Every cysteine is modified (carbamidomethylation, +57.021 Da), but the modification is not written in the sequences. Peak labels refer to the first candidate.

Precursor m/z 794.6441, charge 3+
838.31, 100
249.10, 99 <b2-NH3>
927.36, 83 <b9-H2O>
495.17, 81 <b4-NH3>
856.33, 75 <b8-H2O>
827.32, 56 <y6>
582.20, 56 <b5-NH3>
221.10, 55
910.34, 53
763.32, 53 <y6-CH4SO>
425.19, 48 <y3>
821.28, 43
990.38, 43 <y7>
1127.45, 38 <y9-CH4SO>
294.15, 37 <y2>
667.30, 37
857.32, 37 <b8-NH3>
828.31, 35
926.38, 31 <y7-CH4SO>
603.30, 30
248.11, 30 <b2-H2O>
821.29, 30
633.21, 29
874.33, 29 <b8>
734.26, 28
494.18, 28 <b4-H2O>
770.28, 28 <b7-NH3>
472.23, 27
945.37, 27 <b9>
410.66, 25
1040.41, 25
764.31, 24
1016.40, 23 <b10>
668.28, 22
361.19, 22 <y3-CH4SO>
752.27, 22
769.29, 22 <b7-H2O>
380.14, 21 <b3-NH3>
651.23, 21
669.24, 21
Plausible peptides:
- QHMDSSTSAASSSNYCNQMM(ox)K picked at isotope +1 - 0.75
- QHMDSSTSAASSSN(deam)YCNQMM(ox)K - 0.10
- another sequence or form - 0.15
Either deamidation, or the instrument picked a heavier isotope.

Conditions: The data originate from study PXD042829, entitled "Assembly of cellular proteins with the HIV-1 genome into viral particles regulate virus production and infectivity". The sample was obtained from Homo sapiens. Experimental condition: strain: SupT1; material: virion RNA interactome capture eluate (oligo(dT) capture of purified viral particles). The enzyme used for digestion was trypsin. Measurements were performed with Q Exactive as the instrument. Processing: isotope clusters collapsed and converted to charge 1; other peaks left as measured.